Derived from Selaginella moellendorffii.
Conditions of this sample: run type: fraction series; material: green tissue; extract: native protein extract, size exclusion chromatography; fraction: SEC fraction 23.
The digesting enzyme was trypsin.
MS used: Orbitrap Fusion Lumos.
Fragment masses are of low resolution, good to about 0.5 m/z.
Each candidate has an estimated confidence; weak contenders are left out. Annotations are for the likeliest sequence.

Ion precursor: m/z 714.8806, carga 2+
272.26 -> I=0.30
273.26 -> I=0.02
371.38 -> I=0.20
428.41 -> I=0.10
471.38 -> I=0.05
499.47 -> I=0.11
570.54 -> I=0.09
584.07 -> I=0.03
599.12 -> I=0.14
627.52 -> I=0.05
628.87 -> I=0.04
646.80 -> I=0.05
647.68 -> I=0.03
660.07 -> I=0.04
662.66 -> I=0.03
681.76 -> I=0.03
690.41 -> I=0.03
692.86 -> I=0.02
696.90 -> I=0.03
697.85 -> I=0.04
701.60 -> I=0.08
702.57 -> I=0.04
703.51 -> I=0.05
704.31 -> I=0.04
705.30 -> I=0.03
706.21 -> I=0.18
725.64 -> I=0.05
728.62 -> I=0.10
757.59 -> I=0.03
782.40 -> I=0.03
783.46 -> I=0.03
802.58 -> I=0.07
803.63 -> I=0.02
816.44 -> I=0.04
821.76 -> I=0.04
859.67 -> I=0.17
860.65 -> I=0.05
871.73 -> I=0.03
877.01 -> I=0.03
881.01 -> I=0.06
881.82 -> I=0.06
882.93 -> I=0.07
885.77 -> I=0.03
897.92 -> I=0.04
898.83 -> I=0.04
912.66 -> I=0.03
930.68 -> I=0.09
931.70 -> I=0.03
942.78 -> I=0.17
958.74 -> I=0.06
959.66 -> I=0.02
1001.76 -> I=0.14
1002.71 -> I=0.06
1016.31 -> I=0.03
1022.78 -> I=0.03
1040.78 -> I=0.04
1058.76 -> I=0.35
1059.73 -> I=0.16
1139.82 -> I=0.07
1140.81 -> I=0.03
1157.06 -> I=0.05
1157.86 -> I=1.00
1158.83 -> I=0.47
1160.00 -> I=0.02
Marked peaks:
mz,ion
272.26,y2 +PR
371.38,y3 +V
428.41,y4 +G
499.47,y5 +A
627.52,y6 +Q
728.62,y7 +T
859.67,y8 +M
958.74,y9 +V
471.38,b4
570.54,b5 +V
701.60,b6 +M
802.58,b7 +T
930.68,b8 +Q
1001.76,b9 +A
1058.76,b10 +G
1157.86,b11 +V
912.66,b8-H2O
1040.78,b10-H2O
1139.82,b11-H2O
706.21,parent-H2O^2
702.57,b6 isotope
803.63,b7 isotope
860.65,y8 isotope
931.70,b8 isotope
959.66,y9 isotope
1002.71,b9 isotope
1059.73,b10 isotope
1158.83,b11 isotope
Top candidate: DIELVMTQAGVPR (near certain)
Mods: none
Formula: C61H105N17O20S
Monoisotopic mass: 1427.7442 Da
Mass error: +1.7 ppm
Precursor neutral mass: 1427.747 Da
Order not fixed by the main ion series: D1-L4, P12-R13